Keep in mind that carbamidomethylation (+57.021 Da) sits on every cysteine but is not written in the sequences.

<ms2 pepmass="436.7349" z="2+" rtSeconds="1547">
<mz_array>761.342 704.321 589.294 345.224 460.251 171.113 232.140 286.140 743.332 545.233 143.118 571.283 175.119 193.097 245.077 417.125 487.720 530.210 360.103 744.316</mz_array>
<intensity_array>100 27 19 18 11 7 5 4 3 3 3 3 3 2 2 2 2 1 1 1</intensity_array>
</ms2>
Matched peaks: none made
Likeliest peptide: HFGAIEAK
Conf.: tentative
Next best: none in contention
Observed mass: 871.455 Da
Another precursor seems to contribute: IGDEDIGR, charge 2, m/z 437.72; its peaks: 171.113 b2, 175.119 y1, 232.140 y2, 286.140 b3, 345.224 y3, 460.251 y4, 530.210 b5, 589.294 y5, 704.321 y6, 761.342 y7

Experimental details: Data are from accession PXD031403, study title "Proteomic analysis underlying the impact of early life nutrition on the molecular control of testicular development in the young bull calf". Species sampled: Bos taurus. Experimental condition: material: testes parenchyma. For digestion, trypsin was used. Run on Q Exactive, fragmented with HCD.